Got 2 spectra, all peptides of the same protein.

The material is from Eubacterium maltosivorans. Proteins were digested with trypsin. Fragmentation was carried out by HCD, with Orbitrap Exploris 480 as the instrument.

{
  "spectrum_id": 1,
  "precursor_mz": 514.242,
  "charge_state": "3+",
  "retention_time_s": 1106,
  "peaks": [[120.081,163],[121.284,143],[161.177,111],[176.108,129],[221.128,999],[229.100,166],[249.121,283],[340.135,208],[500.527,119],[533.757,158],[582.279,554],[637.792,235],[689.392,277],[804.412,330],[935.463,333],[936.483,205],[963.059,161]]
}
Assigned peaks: 689.392 (y6); 804.412 (y7); 935.463 (y8); 533.757 (y9++); 582.279 (y10++); 249.121 (b2); 637.792 (y11-H2O++); 221.128 (a2); 229.100 (int(PM)); 120.081 (imm(F))
Best hit: TFEPMMDSEVRAK
Assignment confidence: confident

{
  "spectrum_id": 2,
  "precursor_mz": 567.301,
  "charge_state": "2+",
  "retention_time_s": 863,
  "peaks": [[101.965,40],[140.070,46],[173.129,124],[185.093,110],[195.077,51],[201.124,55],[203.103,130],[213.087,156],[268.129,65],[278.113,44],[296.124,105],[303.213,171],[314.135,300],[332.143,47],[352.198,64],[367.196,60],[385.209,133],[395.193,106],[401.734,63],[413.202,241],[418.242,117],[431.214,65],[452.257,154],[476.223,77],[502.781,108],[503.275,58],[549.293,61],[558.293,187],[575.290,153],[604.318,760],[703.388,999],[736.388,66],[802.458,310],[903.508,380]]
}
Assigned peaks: 303.213 (y2); 418.242 (y3); 604.318 (y4); 703.388 (y5); 352.198 (y5++); 802.458 (y6); 401.734 (y6++); 903.508 (y7); 452.257 (y7++); 502.781 (y8++); 332.143 (b3); 431.214 (b4); 213.087 (b2-H2O); 314.135 (b3-H2O); 413.202 (b4-H2O); 203.103 (a2); 558.293 (precursor-H2O++); 173.129 (int(TV-CO)); 201.124 (int(TV))
Best hit: ETTVVWDRK
Assignment confidence: confident

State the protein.
Glycerol kinase (glpK, A0A4P9C9B7).

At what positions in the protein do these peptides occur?
ETTVVWDRK (84-92), TFEPMMDSEVRAK (467-479).

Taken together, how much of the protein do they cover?
Coverage 4% (22/498 residues).